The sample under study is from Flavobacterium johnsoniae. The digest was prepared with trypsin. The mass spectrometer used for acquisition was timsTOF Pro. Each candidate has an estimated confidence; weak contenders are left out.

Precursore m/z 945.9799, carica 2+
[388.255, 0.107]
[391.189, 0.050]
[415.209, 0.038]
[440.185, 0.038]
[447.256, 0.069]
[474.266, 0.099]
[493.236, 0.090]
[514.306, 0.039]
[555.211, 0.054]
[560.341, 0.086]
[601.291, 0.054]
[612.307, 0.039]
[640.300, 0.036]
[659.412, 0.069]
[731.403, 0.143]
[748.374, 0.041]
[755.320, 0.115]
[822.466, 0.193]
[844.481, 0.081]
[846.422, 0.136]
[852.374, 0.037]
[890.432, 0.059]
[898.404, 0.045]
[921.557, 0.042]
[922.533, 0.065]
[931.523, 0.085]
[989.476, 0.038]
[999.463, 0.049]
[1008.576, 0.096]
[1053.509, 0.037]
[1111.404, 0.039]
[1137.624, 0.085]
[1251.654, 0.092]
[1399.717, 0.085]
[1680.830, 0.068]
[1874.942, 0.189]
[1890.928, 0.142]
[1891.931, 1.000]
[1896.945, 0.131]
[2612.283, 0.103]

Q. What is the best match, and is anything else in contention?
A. LSYEFDQSVYVINSVK (confident, 99%)

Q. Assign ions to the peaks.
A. 440.185 = int. YEF, 447.256 = y4+, 493.236 = b4+, 555.211 = int. YEFD, 560.341 = y5+, 612.307 = a5+, 640.300 = b5+, 659.412 = y6+, 755.320 = b6+, 822.466 = y7+, 921.557 = y8+, 1008.576 = y9+, 1251.654 = y11+

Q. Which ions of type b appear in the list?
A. b4, b5 and b6.

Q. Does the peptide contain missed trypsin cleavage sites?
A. There are none.